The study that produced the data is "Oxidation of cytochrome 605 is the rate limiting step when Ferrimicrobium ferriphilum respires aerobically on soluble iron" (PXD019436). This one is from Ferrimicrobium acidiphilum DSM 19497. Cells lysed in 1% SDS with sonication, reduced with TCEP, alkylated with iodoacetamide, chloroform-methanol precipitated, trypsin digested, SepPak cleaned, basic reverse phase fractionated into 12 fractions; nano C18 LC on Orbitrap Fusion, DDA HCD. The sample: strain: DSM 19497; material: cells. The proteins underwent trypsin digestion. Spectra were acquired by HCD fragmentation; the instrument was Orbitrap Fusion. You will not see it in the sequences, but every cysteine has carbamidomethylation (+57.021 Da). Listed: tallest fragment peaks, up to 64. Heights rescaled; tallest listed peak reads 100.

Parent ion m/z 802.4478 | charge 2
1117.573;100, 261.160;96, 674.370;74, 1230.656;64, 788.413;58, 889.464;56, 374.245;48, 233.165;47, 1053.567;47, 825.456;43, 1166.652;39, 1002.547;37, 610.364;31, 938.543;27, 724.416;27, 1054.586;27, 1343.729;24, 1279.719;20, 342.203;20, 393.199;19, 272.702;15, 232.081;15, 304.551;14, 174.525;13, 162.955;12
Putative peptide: FLLLDLTNPLAAM[Oxidation]R
How sure: confident
Calculated mass: 1602.8803 Da
Precursor error: +0.4 ppm
Bonds covered: 8 of 13
Protein match: Methyltransferase type 11 domain-containing protein (FEAC_01470, A0A0D8FY59)
Order not fixed by the main ion series: F1-L2, P9-A11, A12-R14
Fragment assignments: a2 at 233.165, b2 at 261.160, internal LLD at 342.203, b3 at 374.245, y3 at 393.199, y6 at 674.370, y7-64 at 724.416, y7 at 788.413, y8 at 889.464, y9-64 at 938.543, y9 at 1002.547, y10-64 at 1053.567, y10 at 1117.573, y11-64 at 1166.652, y11 at 1230.656, y12 at 1343.729